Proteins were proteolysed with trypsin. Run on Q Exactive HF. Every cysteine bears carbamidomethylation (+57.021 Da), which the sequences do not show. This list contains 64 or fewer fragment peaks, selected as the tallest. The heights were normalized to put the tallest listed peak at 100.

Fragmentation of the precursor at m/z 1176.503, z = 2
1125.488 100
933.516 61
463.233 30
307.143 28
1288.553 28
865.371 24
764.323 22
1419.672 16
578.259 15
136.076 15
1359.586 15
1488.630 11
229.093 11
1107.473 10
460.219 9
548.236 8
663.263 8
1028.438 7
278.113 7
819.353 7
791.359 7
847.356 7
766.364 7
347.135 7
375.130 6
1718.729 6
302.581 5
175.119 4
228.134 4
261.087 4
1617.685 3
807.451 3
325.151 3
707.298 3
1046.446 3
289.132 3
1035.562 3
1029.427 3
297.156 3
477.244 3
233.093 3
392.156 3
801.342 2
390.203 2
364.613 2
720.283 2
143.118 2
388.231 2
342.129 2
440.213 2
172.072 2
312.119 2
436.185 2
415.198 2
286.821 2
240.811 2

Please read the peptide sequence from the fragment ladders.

The precursor ion (m/z 1176.503, charge 2+) has a neutral mass of 2350.991 Da.

With water plus a proton (19.018) as the starting point, the y ladder from the C-terminus reads:
y2 307.143: +288.125 = a gap that may be C(+57.02) + K (this step gives no order)
y 463.233: +156.090 = a gap that may be R, or G + V (this step gives no order)
y 578.259: +115.026 = D
y 707.298: +129.039 = E
y 764.323: +57.025 = G
y 865.371: +101.048 = T
y 1028.438: +163.067 = Y
y 1125.488: +97.050 = P
y 1288.553: +163.065 = Y
y 1359.586: +71.033 = A
y 1488.630: +129.044 = E
y 1617.685: +129.055 = E
y 1718.729: +101.044 = T
The whole peptide (MH+) lies 633.27 above the last y ion, matching residues left unassigned

Start at 1.007 (a proton) and follow the b series from the N-terminus:
b2 278.113: +277.106 = a gap that may be N + Y (this step gives no order)
b 392.156: +114.043 = possibly N, or G + G

From b 392.156, y 1718.729 and the neutral mass: 242.12 = a gap that may be E + L/I, or K + N, or N + Q (this step gives no order)

From these steps alone: [277.106][114.043][242.12]TEEAYPYTGED[156.090][288.125].

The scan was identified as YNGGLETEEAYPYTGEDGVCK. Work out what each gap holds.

YN accounts for the 277.106 gap (calc. 277.106).
GG accounts for the 114.043 gap (calc. 114.043).
LE accounts for the 242.12 gap (calc. 242.127).
GV accounts for the 156.090 gap (calc. 156.090).
C(cam)K accounts for the 288.125 gap (calc. 288.126).
Peptide mass: 2350.990 Da (calculated).

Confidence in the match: 99%
Fragment ions: 1125.488 is y10, 463.233 is y4, 307.143 is y2, 1288.553 is y11, 865.371 is y8, 764.323 is y7, 578.259 is y5, 136.076 is Imm-Y, 1359.586 is y12, 1488.630 is y13, 229.093 is internal-NGG, 1107.473 is y10-H2O, 548.236 is internal-PYTGE, 663.263 is internal-PYTGED, 1028.438 is y9, 278.113 is b2, 375.130 is b4-NH3, 1718.729 is y15, 228.134 is internal-GGL, 261.087 is b2-NH3, 1617.685 is y14, 707.298 is y6, 1046.446 is b10-H2O, 289.132 is y2-H2O, 1029.427 is y19-NH3++, 392.156 is b4, 172.072 is internal-NG